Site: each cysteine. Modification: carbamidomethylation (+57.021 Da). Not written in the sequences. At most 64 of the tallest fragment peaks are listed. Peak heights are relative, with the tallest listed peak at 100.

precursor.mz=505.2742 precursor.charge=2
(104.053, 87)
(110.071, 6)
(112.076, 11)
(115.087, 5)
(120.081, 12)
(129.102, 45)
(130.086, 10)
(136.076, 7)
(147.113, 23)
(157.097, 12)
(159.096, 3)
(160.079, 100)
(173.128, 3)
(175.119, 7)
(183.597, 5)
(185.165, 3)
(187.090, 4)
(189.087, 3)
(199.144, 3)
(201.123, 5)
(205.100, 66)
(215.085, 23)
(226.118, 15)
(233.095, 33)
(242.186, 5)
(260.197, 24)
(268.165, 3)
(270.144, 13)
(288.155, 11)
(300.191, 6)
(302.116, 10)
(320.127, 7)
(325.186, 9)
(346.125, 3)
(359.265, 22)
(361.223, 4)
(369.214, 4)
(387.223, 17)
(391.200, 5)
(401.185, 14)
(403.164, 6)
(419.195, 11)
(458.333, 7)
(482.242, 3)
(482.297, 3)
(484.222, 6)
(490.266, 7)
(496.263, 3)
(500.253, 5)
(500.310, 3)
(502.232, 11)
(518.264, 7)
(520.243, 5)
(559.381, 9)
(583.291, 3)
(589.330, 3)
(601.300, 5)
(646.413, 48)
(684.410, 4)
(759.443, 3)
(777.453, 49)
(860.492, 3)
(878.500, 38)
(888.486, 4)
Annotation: y1 +K 147.113, y2 +L 260.197, y3 +V 359.265, y4 +V 458.333, y5 +T 559.381, y6 +S 646.413, y7 +M 777.453, y8 +T 878.500, b2 +MT 233.095, y1-18 129.102, y1-17 130.086, y2-18 242.186, y7-18 759.443, y8-18 860.492, b2-18 215.085, b3-18 346.125, a2 205.100, internal TV-28 173.128, internal ST 189.087, internal VV 199.144, internal TV 201.123, internal STV-18 270.144, internal STV 288.155, internal TVV 300.191, internal TMS-18 302.116, internal TMS 320.127, internal STVV 387.223, internal MSTV 419.195, immonium M 104.053
Best hit: MTMSTVVLK (confidence 99%)
Modifications: none | Calculated mass: 1008.5348 Da | Bond coverage: 8 of 8 | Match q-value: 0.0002 | Residues the ladder does not order: none

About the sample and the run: Proteolysis: trypsin. The instrument in this experiment was Q Exactive HF-X.